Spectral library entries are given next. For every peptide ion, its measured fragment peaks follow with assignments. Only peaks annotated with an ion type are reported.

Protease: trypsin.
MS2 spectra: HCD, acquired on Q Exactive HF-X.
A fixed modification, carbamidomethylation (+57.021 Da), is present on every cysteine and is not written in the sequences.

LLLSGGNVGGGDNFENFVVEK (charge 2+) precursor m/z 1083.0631
120.08[7] (immonium F),
129.10[10] (y1-H2O),
130.09[7] (y1-NH3),
147.11[18] (y1),
199.18[38] (a2),
201.13[11] (internal LS),
227.18[77] (b2),
229.10[6] (internal GGN),
258.15[26] (y2-H2O),
276.16[34] (y2),
314.21[7] (internal LLS),
316.13[15] (internal SGGN),
340.26[17] (b3),
375.23[57] (y3),
427.30[10] (b4),
474.30[27] (y4),
621.37[16] (y5),
638.36[12] (b7-NH3),
655.39[13] (b7),
726.46[6] (a8),
735.41[21] (y6),
754.46[26] (b8),
864.46[13] (y7),
969.98[6] (y19^2),
970.48[8] (y19^2 isotope),
1011.53[10] (y8),
1125.57[12] (y9),
1240.60[6] (y10),
1297.63[13] (y11),
1354.65[25] (y12),
1394.64[7] (y13-NH3),
1411.67[100] (y13),
1510.74[17] (y14),
1681.81[6] (y16),
1738.84[9] (y17),
1825.87[7] (y18)
Assignment confidence: 0.99

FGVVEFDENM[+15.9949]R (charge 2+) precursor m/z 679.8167
104.05[8] (immonium M),
120.08[100] (immonium F),
175.12[16] (y1),
205.10[65] (b2),
304.17[84] (b3),
375.25[16] (a4),
403.24[11] (b4),
436.21[8] (y3),
565.25[19] (y4),
616.28[11] (y5-CH4SO),
763.35[28] (y6-CH4SO),
827.35[52] (y6),
892.39[44] (y7-CH4SO),
956.39[64] (y7),
991.46[29] (y8-CH4SO),
1055.46[48] (y8)
Assignment confidence: 0.99